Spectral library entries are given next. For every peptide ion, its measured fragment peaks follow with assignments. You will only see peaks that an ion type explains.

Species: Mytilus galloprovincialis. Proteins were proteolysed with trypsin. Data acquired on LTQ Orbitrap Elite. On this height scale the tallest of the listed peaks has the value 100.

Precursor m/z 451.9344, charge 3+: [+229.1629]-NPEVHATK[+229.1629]
(110.071,100) [H immonium] (199.107,3) [internal PE-CO]
(209.103,8) [internal HA] (227.103,6) [internal PE]
(230.170,45) [whole tag] (316.217,6) [a(1)]
(343.212,2) [y(4)^2+] (344.212,61) [b(1)]
(376.275,20) [y(1)] (441.266,7) [b(2)]
(477.323,36) [y(2)] (530.349,4) [y(3)-H2O]
(542.313,25) [a(3)] (548.360,50) [y(3)]
(570.308,71) [b(3)] (641.381,16) [a(4)]
(669.377,31) [b(4)] (685.423,10) [y(4)]
Confidence: 0.99

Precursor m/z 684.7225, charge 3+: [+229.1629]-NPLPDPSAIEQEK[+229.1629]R
(175.119,14) [y(1)] (230.170,100) [whole tag]
(238.119,7) [internal PSA-H2O] (256.129,8) [internal PSA]
(316.218,30) [a(1)] (344.213,79) [b(1)]
(441.265,27) [b(2)] (515.350,6) [y(2)-NH3]
(526.356,16) [a(3)] (532.376,10) [y(2)]
(554.350,32) [b(3)] (643.866,6) [y(9)^2+]
(749.399,6) [b(5)-NH3] (766.429,58) [b(5)]
(772.451,10) [y(4)-NH3] (789.480,8) [y(4)]
(901.489,14) [y(5)-NH3] (918.520,18) [y(5)]
(1014.578,4) [y(6)-NH3] (1031.594,9) [y(6)]
(1102.635,8) [y(7)] (1189.672,15) [y(8)]
(1269.699,7) [y(9)-NH3] (1286.725,85) [y(9)]
(1401.753,10) [y(10)] (1498.801,45) [y(11)]
Confidence: 0.99